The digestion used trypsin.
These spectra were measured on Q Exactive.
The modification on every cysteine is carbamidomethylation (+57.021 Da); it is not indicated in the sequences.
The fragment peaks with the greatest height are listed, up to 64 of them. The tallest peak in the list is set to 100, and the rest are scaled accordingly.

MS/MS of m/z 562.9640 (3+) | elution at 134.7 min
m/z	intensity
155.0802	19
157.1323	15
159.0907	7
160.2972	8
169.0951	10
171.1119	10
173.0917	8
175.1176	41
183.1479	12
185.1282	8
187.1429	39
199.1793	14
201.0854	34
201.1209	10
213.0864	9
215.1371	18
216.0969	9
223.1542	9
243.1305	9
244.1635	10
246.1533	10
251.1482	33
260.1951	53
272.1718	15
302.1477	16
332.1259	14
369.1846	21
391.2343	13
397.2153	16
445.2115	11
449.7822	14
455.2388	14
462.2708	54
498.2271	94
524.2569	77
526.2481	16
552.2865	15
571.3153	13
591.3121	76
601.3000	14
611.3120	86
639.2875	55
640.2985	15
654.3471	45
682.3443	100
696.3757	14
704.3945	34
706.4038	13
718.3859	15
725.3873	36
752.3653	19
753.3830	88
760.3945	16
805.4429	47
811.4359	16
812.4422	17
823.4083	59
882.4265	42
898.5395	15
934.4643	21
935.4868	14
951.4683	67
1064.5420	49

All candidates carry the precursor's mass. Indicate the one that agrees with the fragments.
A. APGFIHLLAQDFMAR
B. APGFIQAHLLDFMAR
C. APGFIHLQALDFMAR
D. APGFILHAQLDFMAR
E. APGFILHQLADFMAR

C, sequence APGFIHLQALDFMAR. Matched fragment ions of the b and y series: 8 for A, 7 for B, 10 for C, 8 for D and 8 for E.

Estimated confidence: very high
Labelled peaks:
169.0951 b2
175.1176 y1
246.1533 y2
302.1477 internal PGF
524.2569 y4
552.2865 internal PGFIH
601.3000 y10^2
639.2875 y5
718.3859 b7-H2O
752.3653 y6
823.4083 y7
935.4868 b9
951.4683 y8
1064.5420 y9
Likely also present: RPDELAAETIEAMLK (3+, m/z 562.96): y2 260.1951, b3 369.1846, y3 391.2343, y4 462.2708, b4 498.2271, y5 591.3121, b5 611.3120, b6 682.3443, y6 704.3945, b7 753.3830, y7 805.4429, b8 882.4265